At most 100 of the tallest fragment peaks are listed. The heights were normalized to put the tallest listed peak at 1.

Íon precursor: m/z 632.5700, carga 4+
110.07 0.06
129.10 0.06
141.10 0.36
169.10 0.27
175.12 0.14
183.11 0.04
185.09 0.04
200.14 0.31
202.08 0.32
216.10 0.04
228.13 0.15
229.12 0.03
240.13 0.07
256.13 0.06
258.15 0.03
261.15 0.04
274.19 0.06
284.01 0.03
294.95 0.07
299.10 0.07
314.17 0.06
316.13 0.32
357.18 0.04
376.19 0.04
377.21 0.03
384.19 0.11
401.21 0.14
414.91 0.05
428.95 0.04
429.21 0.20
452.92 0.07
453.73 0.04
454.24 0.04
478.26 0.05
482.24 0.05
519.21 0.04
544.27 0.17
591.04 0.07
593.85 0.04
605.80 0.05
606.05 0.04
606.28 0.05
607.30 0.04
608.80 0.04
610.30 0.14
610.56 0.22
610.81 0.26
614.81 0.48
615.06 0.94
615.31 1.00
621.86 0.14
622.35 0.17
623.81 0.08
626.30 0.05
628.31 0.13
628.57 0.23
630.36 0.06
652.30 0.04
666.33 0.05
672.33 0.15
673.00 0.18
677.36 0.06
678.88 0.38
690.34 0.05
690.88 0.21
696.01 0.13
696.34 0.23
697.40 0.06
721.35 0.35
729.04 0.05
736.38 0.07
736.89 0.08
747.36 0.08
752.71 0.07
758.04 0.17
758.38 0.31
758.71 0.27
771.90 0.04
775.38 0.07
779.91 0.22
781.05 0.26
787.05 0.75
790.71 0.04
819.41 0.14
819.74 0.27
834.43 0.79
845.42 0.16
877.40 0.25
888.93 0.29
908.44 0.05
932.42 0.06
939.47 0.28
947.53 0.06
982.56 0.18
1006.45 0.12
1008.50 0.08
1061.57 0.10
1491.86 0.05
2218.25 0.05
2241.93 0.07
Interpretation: APSSVAHTSMSDNGGFKRPLAPSGR
How sure: firm
Modifications: none; Calculated monoisotopic mass: 2526.2398 Da; Share of listed intensity explained: 52%; Backbone bonds with an ion: 14 of 24; Protein match: U5 small nuclear ribonucleoprotein TSSC4 (TSSC4, Q9Y5U2); Location: 107-131; Observed mass: 2526.251 Da
Marked peaks: 110.07 is immonium H, 141.10 is a2, 169.10 is b2, 175.12 is y1, 228.13 is a3, 240.13 is internal SVA-H2O, 256.13 is b3, 258.15 is internal SVA, 376.19 is b8²⁺, 414.91 is y12³⁺, 452.92 is y13³⁺, 614.81 is y24⁴⁺, 615.06 is y24⁴⁺+i, 615.31 is y24⁴⁺+2i, 621.86 is y12²⁺, 622.35 is y12²⁺+i, 628.31 is precursor-NH3⁴⁺, 628.57 is precursor-NH3⁴⁺+i, 672.33 is y19³⁺, 678.88 is y13²⁺, 696.01 is y20³⁺, 696.34 is y20³⁺+i, 697.40 is y7, 729.04 is y21³⁺, 758.04 is y22³⁺, 758.38 is y22³⁺+i, 779.91 is y15²⁺, 787.05 is y23³⁺, 819.41 is y24³⁺, 819.74 is y24³⁺+i, 845.42 is y16²⁺, 888.93 is y17²⁺, 939.47 is y18²⁺

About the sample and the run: Source organism: Homo sapiens. The proteins were cleaved with trypsin. These are HCD spectra.